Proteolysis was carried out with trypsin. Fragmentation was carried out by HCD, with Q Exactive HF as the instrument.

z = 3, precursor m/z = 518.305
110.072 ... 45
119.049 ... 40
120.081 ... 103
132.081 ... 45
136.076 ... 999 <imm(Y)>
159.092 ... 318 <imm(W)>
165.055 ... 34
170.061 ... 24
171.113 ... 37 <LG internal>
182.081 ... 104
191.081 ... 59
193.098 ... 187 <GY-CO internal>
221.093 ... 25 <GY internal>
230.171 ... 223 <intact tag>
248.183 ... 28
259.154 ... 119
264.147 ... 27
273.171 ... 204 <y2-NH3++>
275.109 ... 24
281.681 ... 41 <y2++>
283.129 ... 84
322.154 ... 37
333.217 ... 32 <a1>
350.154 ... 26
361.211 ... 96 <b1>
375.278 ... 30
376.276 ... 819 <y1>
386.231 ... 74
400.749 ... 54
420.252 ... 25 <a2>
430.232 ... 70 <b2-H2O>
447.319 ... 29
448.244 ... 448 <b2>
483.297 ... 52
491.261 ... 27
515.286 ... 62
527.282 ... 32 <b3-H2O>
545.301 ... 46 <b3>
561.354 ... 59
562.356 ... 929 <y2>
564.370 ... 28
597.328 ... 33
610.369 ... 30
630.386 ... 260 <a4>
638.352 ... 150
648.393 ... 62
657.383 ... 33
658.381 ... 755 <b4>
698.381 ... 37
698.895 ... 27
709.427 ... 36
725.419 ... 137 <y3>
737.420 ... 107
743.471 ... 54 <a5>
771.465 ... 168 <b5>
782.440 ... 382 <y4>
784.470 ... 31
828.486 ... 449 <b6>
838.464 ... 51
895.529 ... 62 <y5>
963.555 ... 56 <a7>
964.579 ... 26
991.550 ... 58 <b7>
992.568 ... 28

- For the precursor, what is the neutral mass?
  In daltons, 1551.893, from (m/z − 1.00728) × 3.

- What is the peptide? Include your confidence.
  - [+229.1629]-MSPILGYWK[+229.1629], probability 0.99

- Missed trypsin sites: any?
  None.

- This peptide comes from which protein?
  Glutathione S-transferase class-mu 26 kDa isozyme (P08515, Schistosoma japonicum), residues 1 to 9.

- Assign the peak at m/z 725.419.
  mz=725.419; ion=y3; description=the last 3 residues (YWK), charge 1+

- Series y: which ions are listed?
  y1, y2, y3, y4 and y5.